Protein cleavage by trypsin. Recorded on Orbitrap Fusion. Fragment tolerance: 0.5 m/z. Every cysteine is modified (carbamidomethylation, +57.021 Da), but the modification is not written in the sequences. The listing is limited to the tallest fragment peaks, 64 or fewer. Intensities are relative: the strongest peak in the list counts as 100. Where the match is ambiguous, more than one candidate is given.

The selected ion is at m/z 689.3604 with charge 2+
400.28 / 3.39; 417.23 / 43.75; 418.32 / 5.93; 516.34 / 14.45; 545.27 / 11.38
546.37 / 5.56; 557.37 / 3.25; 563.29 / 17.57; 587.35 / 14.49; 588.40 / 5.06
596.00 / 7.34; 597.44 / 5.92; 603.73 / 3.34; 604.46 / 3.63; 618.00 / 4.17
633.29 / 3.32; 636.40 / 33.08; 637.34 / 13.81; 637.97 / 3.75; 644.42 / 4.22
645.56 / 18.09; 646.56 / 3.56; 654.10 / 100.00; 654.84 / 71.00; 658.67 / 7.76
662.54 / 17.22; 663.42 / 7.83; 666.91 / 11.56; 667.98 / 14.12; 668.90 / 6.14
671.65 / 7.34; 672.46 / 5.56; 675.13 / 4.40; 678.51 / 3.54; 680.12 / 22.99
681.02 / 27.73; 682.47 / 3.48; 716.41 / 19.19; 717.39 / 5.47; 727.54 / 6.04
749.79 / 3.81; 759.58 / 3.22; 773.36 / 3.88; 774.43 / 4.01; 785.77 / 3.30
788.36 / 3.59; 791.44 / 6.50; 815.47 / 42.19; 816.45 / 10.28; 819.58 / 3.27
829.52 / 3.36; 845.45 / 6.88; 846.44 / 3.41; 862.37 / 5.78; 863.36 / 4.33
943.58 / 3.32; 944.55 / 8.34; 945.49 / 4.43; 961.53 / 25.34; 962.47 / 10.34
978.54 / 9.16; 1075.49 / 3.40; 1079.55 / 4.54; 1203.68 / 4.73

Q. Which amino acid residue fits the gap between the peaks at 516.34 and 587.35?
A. A residue mass of 71.04, that of alanine (A), matches the observed gap of 71.01.

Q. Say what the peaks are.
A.
417.23	y3
516.34	y4
587.35	y5
716.41	y6
815.47	y7
978.54	y8
1079.55	y9
654.10	y11 2+
400.28	b4
563.29	b5
791.44	b7
862.37	b8
961.53	b9
1075.49	b10
1203.68	b11
545.27	b5-H2O
644.42	b6-H2O
773.36	b7-H2O
774.43	b7-NH3
845.45	b8-NH3
943.58	b9-H2O
944.55	b9-NH3
418.32	y3 13C
588.40	y5 13C
717.39	y6 13C
816.45	y7 13C
846.44	b8-NH3 13C
945.49	b9-NH3 13C
962.47	b9 13C

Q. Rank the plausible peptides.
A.
#1 ALNTYVEAVNQR (very strong)